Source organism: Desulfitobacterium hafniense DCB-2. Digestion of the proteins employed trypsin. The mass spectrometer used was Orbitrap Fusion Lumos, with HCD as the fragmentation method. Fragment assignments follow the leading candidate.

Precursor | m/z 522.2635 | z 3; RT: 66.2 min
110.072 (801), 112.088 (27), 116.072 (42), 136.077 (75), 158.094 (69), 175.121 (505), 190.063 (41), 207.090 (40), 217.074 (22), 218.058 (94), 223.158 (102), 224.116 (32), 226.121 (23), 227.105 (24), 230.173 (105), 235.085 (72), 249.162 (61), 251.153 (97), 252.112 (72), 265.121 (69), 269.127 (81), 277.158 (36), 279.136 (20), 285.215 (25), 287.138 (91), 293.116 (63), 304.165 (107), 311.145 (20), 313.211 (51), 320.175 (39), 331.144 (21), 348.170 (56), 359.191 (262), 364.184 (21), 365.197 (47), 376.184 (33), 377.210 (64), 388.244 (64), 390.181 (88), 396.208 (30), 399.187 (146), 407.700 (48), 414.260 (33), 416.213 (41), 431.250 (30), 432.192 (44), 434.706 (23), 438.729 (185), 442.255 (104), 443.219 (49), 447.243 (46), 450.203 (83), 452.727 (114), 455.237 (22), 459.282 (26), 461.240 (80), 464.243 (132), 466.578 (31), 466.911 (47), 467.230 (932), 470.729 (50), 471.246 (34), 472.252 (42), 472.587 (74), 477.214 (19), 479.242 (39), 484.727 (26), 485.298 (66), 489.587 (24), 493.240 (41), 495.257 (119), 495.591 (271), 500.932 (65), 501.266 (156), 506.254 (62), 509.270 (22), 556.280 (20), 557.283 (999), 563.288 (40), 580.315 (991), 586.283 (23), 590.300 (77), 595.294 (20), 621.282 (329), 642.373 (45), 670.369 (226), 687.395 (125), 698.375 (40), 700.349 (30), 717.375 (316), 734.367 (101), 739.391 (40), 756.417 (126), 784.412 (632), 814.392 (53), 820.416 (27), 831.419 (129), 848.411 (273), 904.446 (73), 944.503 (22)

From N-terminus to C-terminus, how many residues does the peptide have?
The peptide is 10 residues long.

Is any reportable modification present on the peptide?
Yes. To be listed: a TMT 6/10/11-plex tag on the N-terminus and oxidation on M1.

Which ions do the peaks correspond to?
175.121 = y(1) +R, 304.165 = y(2) +E, 467.230 = y(3) +Y, 580.315 = y(4) +L, 717.375 = y(5) +H, 359.191 = y(5) 2+, 831.419 = y(6) +N, 416.213 = y(6) 2+, 944.503 = y(7) +L, 377.210 = b(1) +(tmt)-M(ox), 506.254 = b(2) +E, 621.282 = b(3) +D, 734.367 = b(4) +L, 848.411 = b(5) +N, 493.240 = b(6) 2+ +H, 158.094 = y(1)-NH3, 287.138 = y(2)-NH3, 450.203 = y(3)-NH3, 563.288 = y(4)-NH3, 700.349 = y(5)-NH3, 814.392 = y(6)-NH3, 407.700 = y(6)-NH3 2+, 464.243 = y(7)-NH3 2+, 586.283 = y(9)-NH3 2+, 442.255 = b(2)-CH4SO, 557.283 = b(3)-CH4SO, 670.369 = b(4)-CH4SO, 784.412 = b(5)-CH4SO, 484.727 = b(6)-NH3 2+, 820.416 = a(5), 500.932 = parent-CH4SO 3+, 223.158 = int. HL-CO, 224.116 = int. NH-CO, 249.162 = int. LY-CO, 251.153 = int. HL, 252.112 = int. NH, 265.121 = int. YE-CO, 277.158 = int. LY, 293.116 = int. YE, 365.197 = int. LNH, 110.072 = immonium H, 112.088 = immonium R-NH3, 136.077 = immonium Y, 230.173 = tag ion

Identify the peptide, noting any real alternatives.
(tmt)-M(ox)EDLNHLYER
Reliability: secure, 99%